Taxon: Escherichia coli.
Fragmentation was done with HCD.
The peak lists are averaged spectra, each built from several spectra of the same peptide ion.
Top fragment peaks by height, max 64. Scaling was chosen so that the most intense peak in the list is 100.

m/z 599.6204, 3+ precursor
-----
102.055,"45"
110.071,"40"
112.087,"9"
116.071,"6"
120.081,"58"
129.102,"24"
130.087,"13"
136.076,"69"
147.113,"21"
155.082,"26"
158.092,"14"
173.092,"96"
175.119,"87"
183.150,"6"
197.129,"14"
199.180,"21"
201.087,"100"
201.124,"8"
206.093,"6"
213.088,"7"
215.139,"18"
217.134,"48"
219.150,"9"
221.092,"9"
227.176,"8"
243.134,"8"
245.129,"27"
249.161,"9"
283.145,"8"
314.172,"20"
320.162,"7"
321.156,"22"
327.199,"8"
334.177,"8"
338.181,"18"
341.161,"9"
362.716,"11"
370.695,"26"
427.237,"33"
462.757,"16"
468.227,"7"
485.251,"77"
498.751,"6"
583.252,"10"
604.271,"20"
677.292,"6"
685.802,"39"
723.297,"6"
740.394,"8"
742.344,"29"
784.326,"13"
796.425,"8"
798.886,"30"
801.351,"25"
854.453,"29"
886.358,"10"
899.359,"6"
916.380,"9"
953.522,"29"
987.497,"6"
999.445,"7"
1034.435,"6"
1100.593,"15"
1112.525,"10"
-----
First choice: AELLYGVIDNSDFYR plus a sodium ion in place of a proton (+21.982 Da), site not determined
ID confidence: confident, 99%
Other contenders: none in contention
Organism: Escherichia coli
Labelled peaks: immonium E = 102.055, immonium R-NH3 = 112.087, immonium F = 120.081, immonium Y = 136.076, y1-NH3 = 158.092, a2 = 173.092, y1 = 175.119, LL-CO internal = 199.180, b2 = 201.087, EL-CO internal = 215.139, YG internal = 221.092, LL internal = 227.176, EL internal = 243.134, b3 = 314.172, YGV internal = 320.162, y2-NH3 = 321.156, LYG internal = 334.177, y2 = 338.181, y3-NH3 = 468.227, y3 = 485.251, y4-NH3 = 583.252, y10^2+ = 604.271, y11-NH3^2+ = 677.292, y11^2+ = 685.802, y12^2+ = 742.344, y6-NH3 = 784.326, y13^2+ = 798.886, y6 = 801.351